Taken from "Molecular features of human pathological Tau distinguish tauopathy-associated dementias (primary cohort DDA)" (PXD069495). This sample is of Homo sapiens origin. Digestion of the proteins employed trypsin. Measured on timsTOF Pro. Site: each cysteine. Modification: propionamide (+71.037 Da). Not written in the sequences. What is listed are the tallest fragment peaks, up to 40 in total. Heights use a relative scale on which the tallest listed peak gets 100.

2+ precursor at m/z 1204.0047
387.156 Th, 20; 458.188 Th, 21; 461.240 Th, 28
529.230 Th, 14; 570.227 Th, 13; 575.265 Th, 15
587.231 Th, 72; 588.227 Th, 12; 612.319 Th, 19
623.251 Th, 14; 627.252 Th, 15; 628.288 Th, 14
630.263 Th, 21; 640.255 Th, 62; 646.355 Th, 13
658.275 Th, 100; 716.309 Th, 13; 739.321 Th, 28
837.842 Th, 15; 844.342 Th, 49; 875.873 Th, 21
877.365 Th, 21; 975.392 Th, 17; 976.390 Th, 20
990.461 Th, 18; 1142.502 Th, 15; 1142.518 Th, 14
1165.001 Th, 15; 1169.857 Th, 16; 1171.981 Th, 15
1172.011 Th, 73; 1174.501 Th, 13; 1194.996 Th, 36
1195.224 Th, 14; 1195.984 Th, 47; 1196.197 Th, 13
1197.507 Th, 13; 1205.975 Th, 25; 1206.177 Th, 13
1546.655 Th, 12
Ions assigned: y4 at 461.240, y6 at 739.321, b4 at 387.156, b5 at 458.188, b6 at 587.231, b7 at 658.275, b8 at 844.342, b9 at 975.392, y5-17 at 575.265, y13-17 at 1546.655, b7-18 at 640.255, p-64^2 at 1172.011, p-18^2 at 1194.996, internal LHM[Oxidation]M at 529.230, b9 M+1 at 976.390
Proposed peptide: DAAEAEAWMGEQELHM[Oxidation]MGQEK
Est. probability: 50%
Close rivals: DAAEAEAWMGEQELHMM[Oxidation]GQEK - 35%
Localization is not certain.